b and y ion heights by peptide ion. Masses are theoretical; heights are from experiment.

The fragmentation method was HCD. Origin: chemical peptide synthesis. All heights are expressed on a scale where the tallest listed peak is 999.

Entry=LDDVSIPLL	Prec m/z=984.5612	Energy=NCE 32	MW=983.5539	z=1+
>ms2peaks
740.383,20 (b7)
643.330,60 (b6)
530.246,230 (b5)
455.323,90 (y4)
443.214,120 (b4)
344.145,769 (b3)
342.239,999 (y3)
245.186,140 (y2)
229.118,90 (b2)

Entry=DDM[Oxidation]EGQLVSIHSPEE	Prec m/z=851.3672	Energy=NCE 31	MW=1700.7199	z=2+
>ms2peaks
1328.579,40 (b12)
1324.638,110 (y12)
1241.547,20 (b11)
1195.595,280 (y11)
1138.574,70 (y10)
1010.515,330 (y9)
904.372,100 (b8)
897.431,450 (y8)
805.303,350 (b7)
798.363,999 (y7)
711.331,120 (y6)
692.219,290 (b6)
598.247,629 (y5)
564.161,140 (b5)
507.139,250 (b4)
461.188,350 (y4)
378.097,709 (b3)
374.156,539 (y3)
231.061,70 (b2)
148.060,30 (y1)

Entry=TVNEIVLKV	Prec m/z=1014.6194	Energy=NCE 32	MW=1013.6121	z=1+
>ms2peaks
814.503,50 (y7)
769.445,60 (b7)
700.460,20 (y6)
656.361,340 (b6)
571.418,60 (y5)
557.293,559 (b5)
458.334,160 (y4)
444.209,999 (b4)
359.265,110 (y3)
315.166,190 (b3)
246.181,170 (y2)
201.123,100 (b2)

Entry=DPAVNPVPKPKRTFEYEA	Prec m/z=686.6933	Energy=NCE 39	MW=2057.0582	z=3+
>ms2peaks
1365.716,410 (y11)
1268.663,30 (y10)
1140.568,410 (y9)
1043.516,20 (y8)
923.497,40 (y16^2)
915.421,30 (y7)
887.978,20 (y15^2)
838.444,40 (y14^2)
781.422,50 (y13^2)
732.896,20 (y12^2)
683.362,190 (y11^2)
634.835,20 (y10^2)
594.288,20 (b6)
570.788,40 (y9^2)
497.235,90 (b5)
383.193,130 (b4)
284.124,999 (b3)
219.098,20 (y2)
213.087,659 (b2)

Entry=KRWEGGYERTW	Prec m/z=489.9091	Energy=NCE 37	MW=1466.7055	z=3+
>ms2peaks
1006.474,20 (b8)
997.437,70 (y8)
877.432,20 (b7)
868.395,390 (y7)
811.373,300 (y6)
754.352,320 (y5)
714.368,140 (b6)
670.313,250 (y10^2)
657.347,60 (b5)
632.315,10 (b10^2)
600.325,80 (b4)
591.289,999 (y4)
581.791,40 (b9^2)
471.283,40 (b3)
462.246,320 (y3)
377.680,30 (y5^2)
357.688,30 (b6^2)
329.177,20 (b5^2)
306.145,100 (y2)
300.666,20 (b4^2)
285.203,80 (b2)
236.145,20 (b3^2)
205.097,120 (y1)

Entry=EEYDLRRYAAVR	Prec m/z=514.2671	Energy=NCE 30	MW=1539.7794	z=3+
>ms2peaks
683.841,545 (b11^2)
641.854,454 (y10^2)
634.307,454 (b10^2)
579.325,545 (y5)
560.323,91 (y9^2)
502.809,999 (y8^2)
481.738,636 (b7^2)
416.262,454 (y4)
368.217,273 (y6^2)
345.224,273 (y3)
259.092,273 (b2)
175.119,636 (y1)

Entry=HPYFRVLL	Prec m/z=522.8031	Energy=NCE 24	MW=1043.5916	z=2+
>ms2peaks
907.540,619 (y7)
810.487,340 (y6)
647.424,80 (y5)
457.256,100 (b7^2)
454.274,999 (y7^2)
400.714,10 (b6^2)
235.119,340 (b2)
132.102,20 (y1)

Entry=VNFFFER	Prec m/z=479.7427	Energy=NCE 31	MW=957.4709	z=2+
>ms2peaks
859.410,529 (y6)
745.367,999 (y5)
598.298,579 (y4)
451.230,549 (y3)
373.187,10 (y5^2)
361.187,60 (b3)
304.162,70 (y2)
214.119,430 (b2)
175.119,160 (y1)